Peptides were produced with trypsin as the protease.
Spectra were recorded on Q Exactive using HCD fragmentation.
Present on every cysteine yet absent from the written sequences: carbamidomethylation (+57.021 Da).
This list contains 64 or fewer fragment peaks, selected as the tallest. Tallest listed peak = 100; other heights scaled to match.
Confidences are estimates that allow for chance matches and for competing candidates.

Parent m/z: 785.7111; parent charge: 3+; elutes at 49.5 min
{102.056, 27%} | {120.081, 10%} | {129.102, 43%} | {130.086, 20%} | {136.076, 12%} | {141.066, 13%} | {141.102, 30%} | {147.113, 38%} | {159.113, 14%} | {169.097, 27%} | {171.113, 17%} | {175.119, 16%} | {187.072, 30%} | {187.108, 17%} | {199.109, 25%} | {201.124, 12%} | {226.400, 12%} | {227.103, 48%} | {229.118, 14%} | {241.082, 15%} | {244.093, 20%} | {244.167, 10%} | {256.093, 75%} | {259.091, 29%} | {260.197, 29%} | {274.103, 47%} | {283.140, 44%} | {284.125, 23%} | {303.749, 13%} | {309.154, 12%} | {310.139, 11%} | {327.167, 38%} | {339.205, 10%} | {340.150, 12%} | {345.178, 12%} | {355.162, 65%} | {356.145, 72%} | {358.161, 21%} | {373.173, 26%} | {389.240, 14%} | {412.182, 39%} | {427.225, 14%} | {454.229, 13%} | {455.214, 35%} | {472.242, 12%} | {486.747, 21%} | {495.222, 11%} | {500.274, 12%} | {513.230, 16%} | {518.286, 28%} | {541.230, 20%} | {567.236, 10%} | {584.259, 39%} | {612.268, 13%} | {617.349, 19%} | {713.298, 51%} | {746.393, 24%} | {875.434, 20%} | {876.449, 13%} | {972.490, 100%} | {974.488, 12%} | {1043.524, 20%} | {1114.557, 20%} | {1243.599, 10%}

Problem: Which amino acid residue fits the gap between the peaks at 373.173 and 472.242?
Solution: The separation is 99.069, consistent with valine (V) at residue mass 99.068.

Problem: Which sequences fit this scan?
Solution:
* ADSVVAGTPANEEAAPEEVEEIK: 99%

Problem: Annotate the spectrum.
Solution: 147.11 [y1], 260.20 [y2], 389.24 [y3], 518.29 [y4], 617.35 [y5], 746.39 [y6], 875.43 [y7], 972.49 [y8], 486.75 [y8^2], 1043.52 [y9], 1114.56 [y10], 1243.60 [y11], 187.07 [b2], 274.10 [b3], 373.17 [b4], 472.24 [b5], 129.10 [y1-H2O], 130.09 [y1-NH3], 500.27 [y4-H2O], 256.09 [b3-H2O], 355.16 [b4-H2O], 454.23 [b5-H2O], 345.18 [a4], 141.10 [PA-CO internal], 159.11 [SV-CO internal], 169.10 [PA internal], 171.11 [VA internal], 187.11 [SV internal], 199.11 [TP internal], 201.12 [EV-CO internal], 227.10 [PE internal], 229.12 [EV internal], 241.08 [EE-H2O internal], 244.09 [NE internal], 259.09 [EE internal], 283.14 [PAN internal], 327.17 [AGTP internal], 340.15 [EEV-H2O internal], 356.15 [PEE internal], 358.16 [EEV internal], 412.18 [PANE internal], 455.21 [PEEV internal], 584.26 [PEEVE internal], 713.30 [PEEVEE internal], 102.06 [Imm-E]

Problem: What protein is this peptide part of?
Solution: Flightin (fln, P35554), residues 42 to 64.

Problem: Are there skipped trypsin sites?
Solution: No.

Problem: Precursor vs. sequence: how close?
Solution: Calculated m/z 785.7115 implies an error of -0.4 ppm.

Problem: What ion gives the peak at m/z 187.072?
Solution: Peak m/z 187.072 -> b2: the first 2 residues (AD), charge 1+.